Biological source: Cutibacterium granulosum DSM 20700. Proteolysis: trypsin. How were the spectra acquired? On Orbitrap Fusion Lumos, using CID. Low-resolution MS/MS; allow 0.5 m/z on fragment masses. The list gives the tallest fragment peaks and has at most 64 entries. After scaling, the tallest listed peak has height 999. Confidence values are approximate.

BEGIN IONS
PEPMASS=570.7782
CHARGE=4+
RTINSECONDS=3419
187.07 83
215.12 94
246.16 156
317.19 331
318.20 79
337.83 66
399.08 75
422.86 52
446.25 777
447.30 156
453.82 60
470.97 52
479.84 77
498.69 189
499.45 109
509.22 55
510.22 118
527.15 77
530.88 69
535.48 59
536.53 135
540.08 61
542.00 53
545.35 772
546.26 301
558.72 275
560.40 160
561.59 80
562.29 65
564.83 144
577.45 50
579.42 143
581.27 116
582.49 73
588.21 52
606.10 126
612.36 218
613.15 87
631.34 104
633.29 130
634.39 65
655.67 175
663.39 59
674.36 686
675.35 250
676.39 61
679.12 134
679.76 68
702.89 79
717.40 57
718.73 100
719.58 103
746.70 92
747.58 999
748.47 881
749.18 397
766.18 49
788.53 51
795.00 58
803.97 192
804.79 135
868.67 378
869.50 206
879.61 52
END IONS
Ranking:
- MHVDHLMFAAGPEGLEVEAAR (confidence 99%)
Modifications: none | Theoretical neutral mass: 2279.0827 Da | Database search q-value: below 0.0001 | Organism: Cutibacterium granulosum | Measured neutral mass: 2279.084 Da | Order not shown by the fragments: M1-A10, P12-E13, A20-R21
Peak labels: 246.16 -> y2+, 317.19 -> y3+, 337.83 -> y6++, 422.86 -> y8++, 446.25 -> y4+, 447.30 -> y4+ isotope, 498.69 -> b14+++, 545.35 -> y5+, 546.26 -> y5+ isotope, 577.45 -> b10++, 579.42 -> b16+++, 606.10 -> b11++, 674.36 -> y6+, 675.35 -> y6+ isotope, 679.12 -> b19+++, 718.73 -> b13++, 747.58 -> b14++, 803.97 -> b15++, 868.67 -> b16++